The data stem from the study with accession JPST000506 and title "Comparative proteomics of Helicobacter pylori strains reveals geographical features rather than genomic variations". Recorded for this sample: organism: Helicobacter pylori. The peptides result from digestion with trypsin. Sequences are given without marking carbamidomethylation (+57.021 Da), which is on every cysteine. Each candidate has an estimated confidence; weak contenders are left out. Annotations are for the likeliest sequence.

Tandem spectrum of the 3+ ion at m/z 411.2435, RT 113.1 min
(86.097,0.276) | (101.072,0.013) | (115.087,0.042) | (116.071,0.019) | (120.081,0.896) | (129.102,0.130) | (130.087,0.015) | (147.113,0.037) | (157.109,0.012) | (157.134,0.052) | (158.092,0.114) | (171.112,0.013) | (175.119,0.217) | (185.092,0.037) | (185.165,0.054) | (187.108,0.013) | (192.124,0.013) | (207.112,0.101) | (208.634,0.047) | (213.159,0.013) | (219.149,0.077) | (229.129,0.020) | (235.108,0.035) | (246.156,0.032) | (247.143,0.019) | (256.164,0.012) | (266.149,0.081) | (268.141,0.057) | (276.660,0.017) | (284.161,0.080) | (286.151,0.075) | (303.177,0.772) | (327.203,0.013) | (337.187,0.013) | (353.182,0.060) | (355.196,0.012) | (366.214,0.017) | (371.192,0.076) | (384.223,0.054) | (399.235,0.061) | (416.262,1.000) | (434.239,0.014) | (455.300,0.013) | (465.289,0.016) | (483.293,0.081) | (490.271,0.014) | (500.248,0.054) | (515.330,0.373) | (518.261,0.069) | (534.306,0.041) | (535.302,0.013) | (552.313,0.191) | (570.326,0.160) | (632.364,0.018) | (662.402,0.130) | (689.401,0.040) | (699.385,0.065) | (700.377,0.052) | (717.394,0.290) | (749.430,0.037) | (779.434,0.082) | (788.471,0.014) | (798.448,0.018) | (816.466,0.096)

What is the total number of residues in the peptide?
12 residues in total.

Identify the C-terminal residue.
It is arginine (R).

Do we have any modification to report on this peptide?
None.

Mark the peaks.
mz,ion
175.119,y1
246.156,y2
303.177,y3
416.262,y4
208.634,y4²⁺
515.330,y5
662.402,y6
749.430,y7
552.313,y11²⁺
384.223,b4
483.293,b5
570.326,b6
717.394,b7
816.466,b8
157.109,y1-H2O
158.092,y1-NH3
229.129,y2-NH3
286.151,y3-NH3
399.235,y4-NH3
366.214,b4-H2O
276.660,b6-H2O²⁺
699.385,b7-H2O
798.448,b8-H2O
455.300,a5
689.401,a7
788.471,a8
171.112,int LG
185.092,int PS
185.165,int VL-CO
187.108,int SV
207.112,int SF-CO
213.159,int VL
219.149,int FV-CO
235.108,int SF
247.143,int FV
266.149,int PSV-H2O
284.161,int PSV
355.196,int APSV
371.192,int PSVS
518.261,int PSVSF
86.097,immonium L/I
120.081,immonium F

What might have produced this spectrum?
KAPSVSFVLGAR
Match confidence: 0.99

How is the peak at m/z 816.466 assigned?
mz=816.466; ion=b8; description=the first 8 residues (KAPSVSFV), charge 1+

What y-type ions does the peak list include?
y1, y2, y3, y4, y5, y6, y7 and y11.